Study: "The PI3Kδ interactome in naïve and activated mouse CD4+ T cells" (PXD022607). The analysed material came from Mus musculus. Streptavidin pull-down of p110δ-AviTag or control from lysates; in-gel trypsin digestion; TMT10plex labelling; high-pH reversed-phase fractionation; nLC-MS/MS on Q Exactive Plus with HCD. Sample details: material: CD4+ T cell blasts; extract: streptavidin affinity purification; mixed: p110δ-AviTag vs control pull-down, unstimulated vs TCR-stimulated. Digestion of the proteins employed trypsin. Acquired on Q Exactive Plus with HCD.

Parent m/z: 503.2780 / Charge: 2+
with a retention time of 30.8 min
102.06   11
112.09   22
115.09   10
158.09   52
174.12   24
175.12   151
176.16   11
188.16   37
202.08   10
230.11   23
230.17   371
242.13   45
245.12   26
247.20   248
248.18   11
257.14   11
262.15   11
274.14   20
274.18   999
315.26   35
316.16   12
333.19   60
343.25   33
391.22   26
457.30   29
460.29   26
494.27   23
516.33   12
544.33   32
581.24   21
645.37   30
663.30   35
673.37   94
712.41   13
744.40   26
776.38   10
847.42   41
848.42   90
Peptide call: [+229.1629]-INSEASR (99%)
Modified residues: a TMT 6/10/11-plex tag on the N-terminus | Calculated mass: 1004.5454 Da | Precursor error: -3.9 ppm | Source protein: PIH1 domain-containing protein 1 (Pih1d1, Q9CQJ2) | Protein's organism: Mus musculus | Residues whose order the peaks leave open: none
Fragment annotation: whole tag = 230.17, y1 = 175.12, b4 = 673.37, y3 = 333.19, y1-NH3 = 158.09, a1 = 315.26, y6 = 663.30, b1 = 343.25, b3 = 544.33, a4 = 645.37, b2 = 457.30, y2-NH3 = 245.12, b5 = 744.40, precursor-H2O(2+) = 494.27, imm R-NH3 = 112.09, a3 = 516.33, y3-NH3 = 316.16, y2 = 262.15, imm E = 102.06